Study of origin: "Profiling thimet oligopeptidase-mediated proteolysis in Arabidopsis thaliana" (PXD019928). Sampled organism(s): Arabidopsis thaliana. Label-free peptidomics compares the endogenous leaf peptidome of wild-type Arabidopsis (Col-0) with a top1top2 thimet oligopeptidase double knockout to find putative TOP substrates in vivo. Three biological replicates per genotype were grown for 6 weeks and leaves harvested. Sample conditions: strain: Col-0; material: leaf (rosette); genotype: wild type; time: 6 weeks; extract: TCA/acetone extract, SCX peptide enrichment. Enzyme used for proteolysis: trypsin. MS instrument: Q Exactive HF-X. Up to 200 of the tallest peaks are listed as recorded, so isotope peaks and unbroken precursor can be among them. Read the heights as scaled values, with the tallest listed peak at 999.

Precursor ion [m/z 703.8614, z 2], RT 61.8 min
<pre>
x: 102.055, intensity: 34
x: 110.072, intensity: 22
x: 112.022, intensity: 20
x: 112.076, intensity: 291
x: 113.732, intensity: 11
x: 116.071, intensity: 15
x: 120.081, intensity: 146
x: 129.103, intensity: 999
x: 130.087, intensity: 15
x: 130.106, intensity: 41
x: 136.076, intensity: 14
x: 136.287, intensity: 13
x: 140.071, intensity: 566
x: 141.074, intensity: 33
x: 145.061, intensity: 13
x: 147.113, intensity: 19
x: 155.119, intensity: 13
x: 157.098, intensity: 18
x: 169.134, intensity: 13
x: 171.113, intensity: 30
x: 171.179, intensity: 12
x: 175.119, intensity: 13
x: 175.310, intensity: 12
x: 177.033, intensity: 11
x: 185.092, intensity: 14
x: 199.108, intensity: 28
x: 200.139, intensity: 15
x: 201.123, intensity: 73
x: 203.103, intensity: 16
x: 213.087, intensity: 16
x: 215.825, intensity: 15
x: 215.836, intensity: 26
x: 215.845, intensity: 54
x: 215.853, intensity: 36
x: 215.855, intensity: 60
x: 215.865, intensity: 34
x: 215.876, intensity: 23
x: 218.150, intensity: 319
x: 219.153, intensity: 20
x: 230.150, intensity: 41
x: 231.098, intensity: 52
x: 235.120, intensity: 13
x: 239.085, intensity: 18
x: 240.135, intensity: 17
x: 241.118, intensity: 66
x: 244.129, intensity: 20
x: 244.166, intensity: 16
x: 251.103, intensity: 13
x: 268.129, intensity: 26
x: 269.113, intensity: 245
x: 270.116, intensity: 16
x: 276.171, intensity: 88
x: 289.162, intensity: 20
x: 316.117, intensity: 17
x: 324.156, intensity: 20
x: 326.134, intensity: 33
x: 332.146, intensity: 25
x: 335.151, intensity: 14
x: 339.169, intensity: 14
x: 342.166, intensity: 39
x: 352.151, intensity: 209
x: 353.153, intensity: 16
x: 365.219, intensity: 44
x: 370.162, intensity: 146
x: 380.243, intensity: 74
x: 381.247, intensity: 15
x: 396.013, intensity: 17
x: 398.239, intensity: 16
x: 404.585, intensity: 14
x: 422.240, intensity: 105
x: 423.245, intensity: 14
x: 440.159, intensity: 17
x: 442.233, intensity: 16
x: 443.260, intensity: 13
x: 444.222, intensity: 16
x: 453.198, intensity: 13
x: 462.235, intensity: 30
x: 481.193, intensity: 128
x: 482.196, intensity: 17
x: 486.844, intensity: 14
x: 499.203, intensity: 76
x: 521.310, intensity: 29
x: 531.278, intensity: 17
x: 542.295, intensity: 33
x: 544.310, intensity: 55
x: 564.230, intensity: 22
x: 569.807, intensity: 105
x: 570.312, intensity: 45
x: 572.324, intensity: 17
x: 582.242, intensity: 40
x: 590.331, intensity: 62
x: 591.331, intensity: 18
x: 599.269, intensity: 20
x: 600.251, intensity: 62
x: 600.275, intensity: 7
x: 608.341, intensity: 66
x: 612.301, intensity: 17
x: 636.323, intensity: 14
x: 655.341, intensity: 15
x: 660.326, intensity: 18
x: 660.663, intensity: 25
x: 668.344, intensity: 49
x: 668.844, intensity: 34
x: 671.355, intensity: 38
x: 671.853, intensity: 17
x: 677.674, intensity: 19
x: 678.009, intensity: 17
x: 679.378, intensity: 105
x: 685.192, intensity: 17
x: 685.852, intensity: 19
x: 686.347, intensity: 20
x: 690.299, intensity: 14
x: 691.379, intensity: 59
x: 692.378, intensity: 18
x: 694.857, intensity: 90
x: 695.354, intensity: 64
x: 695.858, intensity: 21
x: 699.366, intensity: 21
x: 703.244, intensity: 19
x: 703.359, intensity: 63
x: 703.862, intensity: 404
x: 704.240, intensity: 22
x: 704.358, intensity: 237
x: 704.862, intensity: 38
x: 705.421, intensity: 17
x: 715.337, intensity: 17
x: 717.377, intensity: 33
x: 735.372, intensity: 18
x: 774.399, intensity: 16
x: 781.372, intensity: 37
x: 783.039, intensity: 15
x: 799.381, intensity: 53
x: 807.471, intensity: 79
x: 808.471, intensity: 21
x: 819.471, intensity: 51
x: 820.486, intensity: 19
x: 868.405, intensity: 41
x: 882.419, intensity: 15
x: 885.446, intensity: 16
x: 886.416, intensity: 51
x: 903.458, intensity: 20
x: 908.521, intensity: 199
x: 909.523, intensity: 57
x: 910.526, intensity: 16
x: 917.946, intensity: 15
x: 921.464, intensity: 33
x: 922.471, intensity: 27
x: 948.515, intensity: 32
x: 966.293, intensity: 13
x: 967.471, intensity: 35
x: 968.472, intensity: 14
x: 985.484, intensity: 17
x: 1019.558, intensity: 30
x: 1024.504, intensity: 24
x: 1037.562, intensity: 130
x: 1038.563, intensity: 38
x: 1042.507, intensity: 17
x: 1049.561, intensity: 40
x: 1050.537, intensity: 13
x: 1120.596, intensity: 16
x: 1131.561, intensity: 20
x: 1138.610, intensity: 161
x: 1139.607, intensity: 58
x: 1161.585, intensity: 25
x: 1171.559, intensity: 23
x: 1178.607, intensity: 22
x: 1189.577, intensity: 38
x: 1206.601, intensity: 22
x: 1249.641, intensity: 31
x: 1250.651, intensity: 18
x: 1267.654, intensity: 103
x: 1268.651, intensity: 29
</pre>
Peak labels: no ion series assigned
ID: unidentified
Observed mass: 1405.708 Da